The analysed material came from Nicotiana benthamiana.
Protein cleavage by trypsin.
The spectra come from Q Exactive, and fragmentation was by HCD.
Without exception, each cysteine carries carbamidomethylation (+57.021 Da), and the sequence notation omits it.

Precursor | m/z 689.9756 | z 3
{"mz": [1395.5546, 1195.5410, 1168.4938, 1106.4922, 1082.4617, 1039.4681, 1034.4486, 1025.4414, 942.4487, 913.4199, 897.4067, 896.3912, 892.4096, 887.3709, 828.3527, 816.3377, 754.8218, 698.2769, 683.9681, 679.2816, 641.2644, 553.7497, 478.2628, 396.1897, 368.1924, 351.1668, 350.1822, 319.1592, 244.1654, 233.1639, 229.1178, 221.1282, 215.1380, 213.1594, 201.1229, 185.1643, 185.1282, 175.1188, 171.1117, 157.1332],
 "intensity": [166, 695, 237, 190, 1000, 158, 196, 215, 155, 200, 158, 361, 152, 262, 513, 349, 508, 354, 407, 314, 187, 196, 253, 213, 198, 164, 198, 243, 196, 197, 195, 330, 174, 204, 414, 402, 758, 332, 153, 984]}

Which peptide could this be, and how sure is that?
1) QNGLFINSCFAHCQSER (prob. 99%)

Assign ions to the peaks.
175.12 [y1 +R] | 679.28 [y5] | 816.34 [y6 +H] | 887.37 [y7 +A] | 1034.45 [y8 +F] | 641.26 [y10²⁺ +SC] | 1395.55 [y11 +N] | 698.28 [y11²⁺] | 754.82 [y12²⁺ +I] | 828.35 [y13²⁺ +F] | 913.42 [y15²⁺ +GL] | 396.19 [b4-NH3] | 683.97 [p-H2O³⁺]

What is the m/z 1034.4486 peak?
m/z 1034.4486 is due to y8, that is, the last 8 residues (FAHCQSER), charge 1+.